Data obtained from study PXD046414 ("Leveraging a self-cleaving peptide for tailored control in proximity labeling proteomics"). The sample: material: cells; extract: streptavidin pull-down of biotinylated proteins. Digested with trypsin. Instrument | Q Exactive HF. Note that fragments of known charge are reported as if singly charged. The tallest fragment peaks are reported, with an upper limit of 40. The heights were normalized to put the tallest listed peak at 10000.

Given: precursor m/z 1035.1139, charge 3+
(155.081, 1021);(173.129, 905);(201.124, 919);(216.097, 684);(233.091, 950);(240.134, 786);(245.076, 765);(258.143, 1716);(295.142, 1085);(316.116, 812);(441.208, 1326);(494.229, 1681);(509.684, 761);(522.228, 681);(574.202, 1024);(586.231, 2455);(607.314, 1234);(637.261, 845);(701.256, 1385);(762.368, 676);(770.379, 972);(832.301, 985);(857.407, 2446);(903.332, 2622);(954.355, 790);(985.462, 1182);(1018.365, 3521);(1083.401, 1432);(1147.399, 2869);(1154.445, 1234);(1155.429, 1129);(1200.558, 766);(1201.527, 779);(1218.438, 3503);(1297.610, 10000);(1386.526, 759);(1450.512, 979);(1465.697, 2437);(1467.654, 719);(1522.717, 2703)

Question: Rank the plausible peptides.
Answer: N(+0.98)SM(+15.99)HVDMADEAYSIGPAPSQQSYLSMEK
Confidence: 90%
Next best: none

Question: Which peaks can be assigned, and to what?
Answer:
1297.61: y11
1018.37: b9
1218.44: b11
1147.40: b10
1522.72: y14
903.33: b8
586.23: b5
857.41: y7
1465.70: y13
258.14: y2-H2O
494.23: y4
1083.40: b10-CH4SO
701.26: b6
441.21: int. PSQQ
1154.45: b11-CH4SO
607.31: y5
985.46: y8
574.20: b10++
155.08: int. GP
832.30: b7
1450.51: b13-H2O
770.38: y6
201.12: int. SI
173.13: int. SI-CO
637.26: b6-CH4SO
316.12: int. ADE
1200.56: y10
245.08: int. DE
509.68: b9++
216.10: int. SQ
522.23: b5-CH4SO